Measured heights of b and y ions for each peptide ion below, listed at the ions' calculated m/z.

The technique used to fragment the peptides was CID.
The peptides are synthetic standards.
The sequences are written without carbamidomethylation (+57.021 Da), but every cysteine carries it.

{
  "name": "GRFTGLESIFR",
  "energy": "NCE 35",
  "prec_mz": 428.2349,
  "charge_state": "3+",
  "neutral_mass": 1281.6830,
  "data": [[175.12, 0.182, "y1"], [261.66, 0.121, "y4^2+"], [316.68, 0.606, "b6^2+"], [322.19, 0.606, "y2"], [326.18, 0.212, "y5^2+"], [361.20, 0.030, "b3"], [381.20, 1.000, "b7^2+"], [382.72, 0.151, "y6^2+"], [411.23, 0.849, "y7^2+"], [435.27, 0.182, "y3"], [481.26, 0.515, "b9^2+"], [519.27, 0.091, "b5"], [522.30, 0.758, "y4"], [554.79, 0.061, "b10^2+"], [613.34, 0.061, "y10^2+"], [632.35, 0.333, "b6"], [651.35, 0.212, "y5"], [761.39, 0.091, "b7"]]
}

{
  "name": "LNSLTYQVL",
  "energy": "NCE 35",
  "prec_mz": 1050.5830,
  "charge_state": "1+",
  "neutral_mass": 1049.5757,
  "data": [[315.17, 0.010, "b3"], [522.29, 0.040, "y4"], [529.30, 0.020, "b5"], [623.34, 0.040, "y5"], [692.36, 0.180, "b6"], [736.42, 0.020, "y6"], [820.42, 0.230, "b7"], [823.46, 0.060, "y7"], [919.49, 1.000, "b8"], [937.50, 0.020, "y8"]]
}

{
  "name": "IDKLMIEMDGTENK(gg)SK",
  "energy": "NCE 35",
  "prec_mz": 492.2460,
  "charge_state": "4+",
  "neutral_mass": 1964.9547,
  "data": [[147.11, 0.010, "y1"], [229.12, 0.030, "b2"], [234.14, 0.130, "y2"], [238.65, 0.010, "y3^2+"], [295.67, 0.050, "y4^2+"], [301.17, 0.020, "b5^2+"], [357.21, 0.080, "b3"], [360.19, 0.020, "y5^2+"], [375.17, 0.050, "y9^3+"], [410.71, 0.070, "y6^2+"], [418.19, 0.030, "y10^3+"], [422.24, 0.080, "b7^2+"], [439.22, 0.070, "y7^2+"], [455.88, 0.070, "y11^3+"], [470.30, 0.070, "b4"], [476.28, 0.150, "y3"], [496.74, 0.010, "y8^2+"], [537.26, 0.020, "y13^3+"], [545.27, 0.080, "b9^2+"], [562.26, 0.210, "y9^2+"], [578.28, 0.090, "b14^3+"], [579.96, 0.210, "y14^3+"], [590.33, 0.240, "y4"], [601.34, 0.160, "b5"], [607.29, 0.050, "b15^3+"], [618.30, 1.000, "y15^3+"], [624.30, 0.070, "b11^2+"], [626.78, 0.130, "y10^2+"], [683.32, 0.060, "y11^2+"], [688.83, 0.030, "b12^2+"], [714.42, 0.080, "b6"], [719.37, 0.050, "y5"], [745.85, 0.020, "b13^2+"], [805.38, 0.020, "y13^2+"], [843.46, 0.040, "b7"], [877.44, 0.010, "y7"]]
}

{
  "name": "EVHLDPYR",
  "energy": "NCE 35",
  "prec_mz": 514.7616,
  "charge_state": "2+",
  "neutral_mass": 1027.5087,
  "data": [[366.18, 0.188, "b3"], [400.71, 1.000, "y6^2+"], [435.24, 0.875, "y3"], [450.24, 0.250, "y7^2+"], [479.26, 0.125, "b4"], [550.26, 0.250, "y4"], [594.29, 0.438, "b5"], [663.35, 0.250, "y5"]]
}

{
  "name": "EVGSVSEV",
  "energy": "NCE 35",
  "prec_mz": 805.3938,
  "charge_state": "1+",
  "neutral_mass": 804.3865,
  "data": [[229.12, 0.032, "b2"], [286.14, 0.032, "b3"], [334.16, 0.095, "y3"], [373.17, 0.111, "b4"], [433.23, 0.159, "y4"], [472.24, 0.540, "b5"], [520.26, 0.111, "y5"], [559.27, 0.317, "b6"], [577.28, 0.413, "y6"], [676.35, 0.016, "y7"], [688.31, 1.000, "b7"]]
}

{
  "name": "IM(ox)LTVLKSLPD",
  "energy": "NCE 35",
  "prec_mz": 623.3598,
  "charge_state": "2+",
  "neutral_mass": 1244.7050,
  "data": [[231.10, 0.490, "y2"], [261.13, 0.090, "b2"], [344.18, 0.030, "y3"], [374.21, 0.070, "b3"], [431.21, 0.020, "y4"], [475.26, 0.060, "b4"], [493.30, 0.010, "y9^2+"], [508.31, 0.020, "b9^2+"], [556.84, 0.140, "b10^2+"], [559.31, 0.140, "y5"], [566.82, 0.090, "y10^2+"], [574.33, 0.130, "b5"], [672.39, 0.280, "y6"], [687.41, 0.060, "b6"], [771.46, 0.110, "y7"], [815.51, 0.040, "b7"], [872.51, 0.180, "y8"], [902.54, 0.040, "b8"], [985.59, 0.360, "y9"], [1015.62, 1.000, "b9"]]
}

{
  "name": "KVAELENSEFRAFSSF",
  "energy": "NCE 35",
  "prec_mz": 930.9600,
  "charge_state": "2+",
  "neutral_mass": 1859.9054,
  "data": [[299.21, 0.030, "b3"], [340.15, 0.020, "y3"], [428.25, 0.070, "b4"], [487.22, 0.020, "y4"], [495.74, 0.020, "y8^2+"], [539.25, 0.040, "y9^2+"], [541.33, 0.120, "b5"], [558.26, 0.030, "y5"], [574.29, 0.030, "b10^2+"], [652.34, 0.240, "b11^2+"], [660.80, 0.010, "y11^2+"], [670.38, 0.220, "b6"], [687.85, 0.320, "b12^2+"], [714.36, 0.400, "y6"], [717.34, 0.030, "y12^2+"], [761.39, 1.000, "b13^2+"], [781.86, 0.050, "y13^2+"], [784.42, 0.130, "b7"], [804.90, 0.660, "b14^2+"], [817.38, 0.050, "y14^2+"], [848.42, 0.640, "b15^2+"], [861.43, 0.660, "y7"], [866.91, 0.020, "y15^2+"], [871.45, 0.090, "b8"], [990.47, 0.240, "y8"], [1000.49, 0.240, "b9"], [1077.50, 0.430, "y9"], [1147.56, 0.190, "b10"], [1191.54, 0.740, "y10"], [1303.66, 0.260, "b11"], [1320.59, 0.660, "y11"], [1374.70, 0.110, "b12"], [1433.67, 0.400, "y12"], [1521.77, 0.070, "b13"], [1562.71, 0.170, "y13"], [1633.75, 0.400, "y14"], [1732.82, 0.130, "y15"]]
}

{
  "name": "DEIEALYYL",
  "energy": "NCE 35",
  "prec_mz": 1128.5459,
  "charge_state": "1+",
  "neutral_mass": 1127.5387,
  "data": [[558.24, 0.030, "b5"], [571.31, 0.010, "y4"], [642.35, 0.020, "y5"], [671.32, 0.180, "b6"], [771.39, 0.020, "y6"], [834.39, 0.680, "b7"], [884.48, 0.080, "y7"], [997.45, 1.000, "b8"]]
}

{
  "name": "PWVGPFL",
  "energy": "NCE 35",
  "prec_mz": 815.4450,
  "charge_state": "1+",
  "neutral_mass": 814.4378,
  "data": [[279.17, 0.070, "y2"], [284.14, 0.260, "b2"], [376.22, 0.430, "y3"], [383.21, 0.330, "b3"], [433.24, 0.640, "y4"], [440.23, 0.320, "b4"], [532.31, 1.000, "y5"], [537.28, 0.050, "b5"], [684.35, 0.510, "b6"], [718.39, 0.150, "y6"]]
}